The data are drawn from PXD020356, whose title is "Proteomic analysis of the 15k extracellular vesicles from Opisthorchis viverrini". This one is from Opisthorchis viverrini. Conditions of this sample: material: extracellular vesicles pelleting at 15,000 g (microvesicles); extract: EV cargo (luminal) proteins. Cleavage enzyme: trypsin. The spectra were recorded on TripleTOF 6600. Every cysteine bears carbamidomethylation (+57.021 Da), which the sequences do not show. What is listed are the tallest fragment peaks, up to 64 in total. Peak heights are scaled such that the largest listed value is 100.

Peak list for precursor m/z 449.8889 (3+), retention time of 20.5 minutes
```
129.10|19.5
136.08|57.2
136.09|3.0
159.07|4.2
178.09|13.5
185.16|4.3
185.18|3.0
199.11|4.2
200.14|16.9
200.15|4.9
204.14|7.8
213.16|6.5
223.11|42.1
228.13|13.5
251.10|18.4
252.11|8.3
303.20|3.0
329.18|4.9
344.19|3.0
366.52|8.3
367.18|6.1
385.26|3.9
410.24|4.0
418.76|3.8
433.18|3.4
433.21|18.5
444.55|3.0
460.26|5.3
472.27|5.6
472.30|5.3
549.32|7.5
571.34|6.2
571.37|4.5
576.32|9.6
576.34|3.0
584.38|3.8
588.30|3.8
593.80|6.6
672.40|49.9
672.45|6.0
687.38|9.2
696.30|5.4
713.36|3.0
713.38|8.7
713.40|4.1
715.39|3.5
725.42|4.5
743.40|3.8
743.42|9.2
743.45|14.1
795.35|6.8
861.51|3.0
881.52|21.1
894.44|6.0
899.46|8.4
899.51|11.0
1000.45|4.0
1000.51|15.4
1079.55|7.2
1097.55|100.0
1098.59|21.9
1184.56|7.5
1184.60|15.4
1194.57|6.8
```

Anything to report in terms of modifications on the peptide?
No, nothing to report.

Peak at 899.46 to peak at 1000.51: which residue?
Between the peaks lies a gap of 101.05, matching threonine (T), for which the residue mass is 101.05.

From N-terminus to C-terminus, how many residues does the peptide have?
11 amino acid residues.

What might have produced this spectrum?
YSPTWHCIVGK
Match probability: 99%
Next best: n/a

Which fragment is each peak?
1097.55 = y9, 136.08 = Y immonium, 223.11 = a2, 129.10 = y1-H2O, 251.10 = b2, 1000.51 = y8, 1184.60 = y10, 576.32 = y5, 713.38 = y6, 899.46 = y7, 366.52 = y9+++, 204.14 = y2, 1079.55 = y9-H2O, 199.11 = internal-PT